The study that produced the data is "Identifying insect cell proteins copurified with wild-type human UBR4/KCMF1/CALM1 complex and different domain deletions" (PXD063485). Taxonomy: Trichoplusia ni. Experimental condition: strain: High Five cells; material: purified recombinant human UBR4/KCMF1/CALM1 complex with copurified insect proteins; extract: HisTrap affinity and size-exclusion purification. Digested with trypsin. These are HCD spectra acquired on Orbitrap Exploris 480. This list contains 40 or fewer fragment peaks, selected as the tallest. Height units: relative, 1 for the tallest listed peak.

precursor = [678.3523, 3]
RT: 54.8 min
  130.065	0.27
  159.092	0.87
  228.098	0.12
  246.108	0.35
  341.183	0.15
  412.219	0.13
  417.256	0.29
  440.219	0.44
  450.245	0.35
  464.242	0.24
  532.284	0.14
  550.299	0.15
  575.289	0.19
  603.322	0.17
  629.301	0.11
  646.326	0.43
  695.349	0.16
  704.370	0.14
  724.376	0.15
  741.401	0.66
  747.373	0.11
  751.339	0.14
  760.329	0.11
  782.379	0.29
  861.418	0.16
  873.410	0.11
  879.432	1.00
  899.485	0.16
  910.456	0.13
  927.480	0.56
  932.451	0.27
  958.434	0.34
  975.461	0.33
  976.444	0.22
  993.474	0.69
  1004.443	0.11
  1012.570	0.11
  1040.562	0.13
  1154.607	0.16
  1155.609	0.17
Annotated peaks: 879.432 (y7); 159.092 (imm W); 993.474 (y8); 741.401 (b6); 927.480 (b7); 440.219 (y7^2); 975.461 (y8-18); 782.379 (y6); 417.256 (y3); 464.242 (b7^2); 976.444 (y8-17); 1155.609 (b9 13C); 695.349 (y5); 861.418 (y7-18); 899.485 (a7); 1154.607 (b9); 724.376 (b6-17); 532.284 (y4); 412.219 (internal INPS); 1040.562 (b8); 910.456 (b7-17); 1012.570 (a8)
Candidate sequences:
#1 QQRISQWINPSYDNRK	90%
Formula: C88H137N29O27
Theoretical neutral mass: 2032.0239 Da
Precursor error: +5.5 ppm
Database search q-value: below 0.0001
From protein: Uncharacterized protein LOC113498449 (LOC113498449, A0A7E5W0W7)
Taxon: Trichoplusia ni
Neutral mass: 2032.035 Da
Residues the ladder does not order: Q1-Q6, N14-K16